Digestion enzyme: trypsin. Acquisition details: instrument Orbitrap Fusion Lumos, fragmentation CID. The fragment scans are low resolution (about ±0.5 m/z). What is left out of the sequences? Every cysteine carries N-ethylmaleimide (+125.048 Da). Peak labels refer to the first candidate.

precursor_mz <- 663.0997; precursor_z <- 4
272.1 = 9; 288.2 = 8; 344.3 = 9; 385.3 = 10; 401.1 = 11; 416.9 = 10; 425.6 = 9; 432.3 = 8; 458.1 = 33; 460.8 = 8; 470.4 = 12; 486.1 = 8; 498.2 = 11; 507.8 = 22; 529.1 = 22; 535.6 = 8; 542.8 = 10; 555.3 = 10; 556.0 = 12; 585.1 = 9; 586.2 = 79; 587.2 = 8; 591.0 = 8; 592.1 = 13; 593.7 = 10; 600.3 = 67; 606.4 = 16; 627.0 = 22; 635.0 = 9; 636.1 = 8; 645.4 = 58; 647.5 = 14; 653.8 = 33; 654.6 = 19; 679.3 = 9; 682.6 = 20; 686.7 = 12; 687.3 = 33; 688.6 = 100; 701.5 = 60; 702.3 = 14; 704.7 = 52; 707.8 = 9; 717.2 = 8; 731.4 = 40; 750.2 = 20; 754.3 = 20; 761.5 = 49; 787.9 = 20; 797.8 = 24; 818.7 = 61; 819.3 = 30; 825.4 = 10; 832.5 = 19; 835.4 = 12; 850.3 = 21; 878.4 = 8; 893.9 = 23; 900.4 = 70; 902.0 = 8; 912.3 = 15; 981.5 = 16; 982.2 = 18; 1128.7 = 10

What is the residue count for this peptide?
Number of residues: 23.

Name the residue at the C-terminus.
Arginine, i.e. R.

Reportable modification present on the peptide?
Modifications to report: none.

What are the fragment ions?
{"y2 +LR": 288.2, "y3 +I": 401.1, "y4 +G": 458.1, "y5 +A": 529.1, "y6 +G": 586.2, "y7 +T": 687.3, "y7^2": 344.3, "y8 +Y": 850.3, "y8^2": 425.6, "b9^2": 535.6, "b11^3 +QP": 432.3, "b12^2 +L": 704.7, "b12^3": 470.4, "b13^2 +I": 761.5, "b14^2 +D": 818.7, "b15^2 +Y": 900.4, "b16^2 +Y": 982.2, "b17^3 +T": 688.6, "b19^3 +GA": 731.4, "y6 13C": 587.2}

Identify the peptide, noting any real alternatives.
RLGVYHDQTQPLIDYYTGAGILR (99%)

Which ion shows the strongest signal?
The peak at m/z 688.6 comes from b17^3, that is, the first 17 residues (RLGVYHDQTQPLIDYYT), charge 3+.

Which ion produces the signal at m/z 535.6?
The annotation at m/z 535.6 is b9^2, which stands for the first 9 residues (RLGVYHDQT), charge 2+.